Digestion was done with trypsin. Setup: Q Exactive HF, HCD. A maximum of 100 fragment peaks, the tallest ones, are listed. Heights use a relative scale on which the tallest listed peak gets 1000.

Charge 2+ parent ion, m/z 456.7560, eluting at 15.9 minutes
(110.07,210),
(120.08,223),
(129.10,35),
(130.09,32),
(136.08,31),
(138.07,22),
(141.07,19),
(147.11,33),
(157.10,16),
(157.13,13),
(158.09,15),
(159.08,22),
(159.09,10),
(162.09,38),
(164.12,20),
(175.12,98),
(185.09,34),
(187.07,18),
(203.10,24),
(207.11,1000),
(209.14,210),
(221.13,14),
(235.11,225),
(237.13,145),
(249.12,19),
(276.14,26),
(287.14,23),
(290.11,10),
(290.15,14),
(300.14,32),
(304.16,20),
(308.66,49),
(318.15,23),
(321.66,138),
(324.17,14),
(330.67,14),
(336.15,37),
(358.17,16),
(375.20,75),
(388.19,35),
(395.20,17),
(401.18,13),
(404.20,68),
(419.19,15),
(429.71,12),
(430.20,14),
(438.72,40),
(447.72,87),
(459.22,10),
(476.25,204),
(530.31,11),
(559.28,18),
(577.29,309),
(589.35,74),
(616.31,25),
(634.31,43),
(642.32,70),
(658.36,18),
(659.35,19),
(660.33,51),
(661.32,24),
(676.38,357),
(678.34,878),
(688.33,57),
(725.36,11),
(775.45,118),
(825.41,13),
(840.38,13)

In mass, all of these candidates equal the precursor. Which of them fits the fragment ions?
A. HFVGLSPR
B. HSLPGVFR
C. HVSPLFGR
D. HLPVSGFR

Candidate C.

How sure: 98%
Explained peaks: H immonium (110.07); F immonium (120.08); y1-NH3+ (158.09); y1+ (175.12); a2+ (209.14); b2+ (237.13); b3+ (324.17); y5+ (589.35); y6-H2O+ (658.36); y6-NH3+ (659.35); y6+ (676.38); y7+ (775.45)